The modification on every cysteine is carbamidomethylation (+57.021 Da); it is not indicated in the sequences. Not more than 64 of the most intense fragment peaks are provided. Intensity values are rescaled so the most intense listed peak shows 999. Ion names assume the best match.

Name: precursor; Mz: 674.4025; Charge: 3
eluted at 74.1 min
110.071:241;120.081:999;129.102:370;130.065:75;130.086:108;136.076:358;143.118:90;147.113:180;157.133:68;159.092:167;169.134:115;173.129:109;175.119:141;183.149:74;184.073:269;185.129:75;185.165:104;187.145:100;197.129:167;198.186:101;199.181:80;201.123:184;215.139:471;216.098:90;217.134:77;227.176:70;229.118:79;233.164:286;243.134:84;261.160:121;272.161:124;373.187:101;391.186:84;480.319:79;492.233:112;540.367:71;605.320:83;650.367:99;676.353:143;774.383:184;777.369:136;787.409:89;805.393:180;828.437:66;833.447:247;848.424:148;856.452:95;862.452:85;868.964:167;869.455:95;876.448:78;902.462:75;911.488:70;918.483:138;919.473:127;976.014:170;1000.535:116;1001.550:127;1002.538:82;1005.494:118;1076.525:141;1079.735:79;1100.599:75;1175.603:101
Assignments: 147.113: y1; 1079.735: y10; 540.367: y10++; 129.102: y1-H2O; 130.086: y1-NH3; 373.187: b4-H2O; 120.081: imm F
Top hit: VSGFFLFGSPLGLVLALRK
Assignment confidence: tentative, 60%
Observed mass: 2020.186 Da

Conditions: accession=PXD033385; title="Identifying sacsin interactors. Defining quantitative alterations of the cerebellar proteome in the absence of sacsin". Species listed for the study: Homo sapiens and Mus musculus. Conditions of this sample: strain: C57BL/6; material: cerebellum; genotype: wild type; extract: whole tissue lysate (8 M urea); method: Orbitrap Exploris 480. Proteins were digested with trypsin. Fragmented using HCD.